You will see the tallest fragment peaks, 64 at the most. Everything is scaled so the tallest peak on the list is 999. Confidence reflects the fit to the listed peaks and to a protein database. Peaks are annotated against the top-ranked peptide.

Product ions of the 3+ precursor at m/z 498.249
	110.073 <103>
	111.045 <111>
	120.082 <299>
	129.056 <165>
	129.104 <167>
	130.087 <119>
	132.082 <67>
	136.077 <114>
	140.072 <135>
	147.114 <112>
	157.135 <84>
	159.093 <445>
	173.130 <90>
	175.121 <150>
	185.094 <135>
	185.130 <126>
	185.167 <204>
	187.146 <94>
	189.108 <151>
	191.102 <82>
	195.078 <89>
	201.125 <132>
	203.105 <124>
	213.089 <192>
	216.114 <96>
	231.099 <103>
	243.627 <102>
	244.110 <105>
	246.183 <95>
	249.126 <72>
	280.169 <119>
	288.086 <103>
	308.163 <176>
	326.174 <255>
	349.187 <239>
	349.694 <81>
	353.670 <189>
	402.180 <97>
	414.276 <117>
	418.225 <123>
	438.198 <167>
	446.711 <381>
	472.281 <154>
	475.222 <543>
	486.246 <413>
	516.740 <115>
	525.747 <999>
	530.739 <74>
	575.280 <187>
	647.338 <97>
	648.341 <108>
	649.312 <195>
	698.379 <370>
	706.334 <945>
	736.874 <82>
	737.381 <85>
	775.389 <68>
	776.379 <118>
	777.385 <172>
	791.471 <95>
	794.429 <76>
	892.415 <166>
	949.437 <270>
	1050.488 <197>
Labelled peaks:
175.121 y1 +R
349.187 y3 +SS
486.246 y4 +H
243.627 y4++
649.312 y5 +Y
706.334 y6 +G
353.670 y6++
892.415 y7 +W
446.711 y7++
949.437 y8 +G
475.222 y8++
1050.488 y9 +T
525.747 y9++
575.280 y10++ +V
231.099 b2 +ET
438.198 y7-NH3++
516.740 y9-H2O++
213.089 b2-H2O
326.174 b3-H2O
203.105 a2
173.130 int. VT-CO
201.125 int. VT
216.114 int. GW-CO
244.110 int. GW
402.180 int. TGWG
110.073 H immonium
136.077 Y immonium
159.093 W immonium
Peptide: ETLVTGWGYHSSR
Match confidence: 0.99
Other contenders: none found
Mods: none
Monoisotopic mass: 1491.7106 Da
Explained intensity: 61%
Bonds covered: 10 of 12
From protein: Vitamin K-dependent protein C (PROC, P04070)
Location: 336-348
Taxon: Homo sapiens
Stretches of unproven order: E1-T2

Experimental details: The biological material was derived from Homo sapiens. Fragmentation | HCD.